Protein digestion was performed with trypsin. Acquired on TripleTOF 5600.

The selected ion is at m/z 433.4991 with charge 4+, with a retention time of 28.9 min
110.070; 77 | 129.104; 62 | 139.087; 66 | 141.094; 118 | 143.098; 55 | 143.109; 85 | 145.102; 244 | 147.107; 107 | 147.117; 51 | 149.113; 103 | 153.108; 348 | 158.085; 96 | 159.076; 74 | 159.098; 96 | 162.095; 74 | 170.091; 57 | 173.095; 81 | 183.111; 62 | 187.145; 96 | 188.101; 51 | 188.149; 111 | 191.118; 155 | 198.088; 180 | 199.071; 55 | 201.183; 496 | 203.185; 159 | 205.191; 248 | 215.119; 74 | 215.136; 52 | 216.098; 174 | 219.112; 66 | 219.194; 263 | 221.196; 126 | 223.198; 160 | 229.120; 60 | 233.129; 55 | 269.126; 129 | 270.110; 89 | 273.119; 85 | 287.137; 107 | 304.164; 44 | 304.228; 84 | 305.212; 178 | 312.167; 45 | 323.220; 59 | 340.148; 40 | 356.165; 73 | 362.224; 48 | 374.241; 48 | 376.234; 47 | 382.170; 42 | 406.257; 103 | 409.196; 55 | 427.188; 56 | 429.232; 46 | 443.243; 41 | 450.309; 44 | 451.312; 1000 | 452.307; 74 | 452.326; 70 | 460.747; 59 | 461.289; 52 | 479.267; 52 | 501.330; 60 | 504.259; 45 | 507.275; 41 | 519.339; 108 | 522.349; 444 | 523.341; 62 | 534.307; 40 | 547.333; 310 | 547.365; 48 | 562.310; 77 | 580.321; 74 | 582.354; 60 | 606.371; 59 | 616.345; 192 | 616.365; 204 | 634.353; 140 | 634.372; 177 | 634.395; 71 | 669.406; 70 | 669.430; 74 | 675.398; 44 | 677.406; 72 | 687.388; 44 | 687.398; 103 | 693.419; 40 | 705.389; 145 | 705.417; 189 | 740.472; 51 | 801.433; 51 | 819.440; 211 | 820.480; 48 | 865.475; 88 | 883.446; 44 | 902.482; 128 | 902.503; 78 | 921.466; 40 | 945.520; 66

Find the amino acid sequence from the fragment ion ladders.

For precursor m/z 433.4991 and charge 4+: neutral mass 1729.967 Da.

From a start of water plus a proton (19.018), the y ions read from the C-terminal end:
y1 451.312: +432.294 = K(+304.21)
y2 522.349: +71.037 = A
y3 669.430: +147.081 = F
y4 740.472: +71.042 = A
From: last y ion; to: whole peptide (MH+); difference: 990.50 = an unassigned stretch

Series: b; read from: N-terminus; start: a proton (1.007):
b2 547.333: +546.326 = possibly E + L/I, or N + Q, after taking off the terminal +304.21
b3 634.372: +87.039 = S
b4 705.417: +71.045 = A
b5 819.440: +114.023 = N

Given the precursor mass, the b ion at 819.440 and the y ion at 740.472 break bonds that are 172.07 apart: possibly A + T

Reading, N- to C-terminus: {546.326}SAN{172.07}AFAK[iTRAQ8plex] (unresolved stretches are given as masses).

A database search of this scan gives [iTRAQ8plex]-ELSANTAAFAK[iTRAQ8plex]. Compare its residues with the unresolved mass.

546.326: [iTRAQ8plex]-EL, 546.332 by calculation
172.07: TA, 172.085 by calculation
Whole peptide: calculated 1729.982 Da, measured 1729.967.

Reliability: almost certain
Explained peaks: 269.126 [internal-ANT-H2O], 273.119 [internal-SAN], 287.137 [internal-ANT], 305.212 [tag ion], 362.224 [y4-NH3++], 406.257 [y5++], 451.312 [y1], 519.339 [a2], 522.349 [y2], 547.333 [b2], 606.371 [a3], 616.365 [b3-H2O], 634.372 [b3], 669.430 [y3], 687.398 [b4-H2O], 705.417 [b4], 740.472 [y4], 801.433 [b5-H2O], 819.440 [b5], 902.482 [b6-H2O]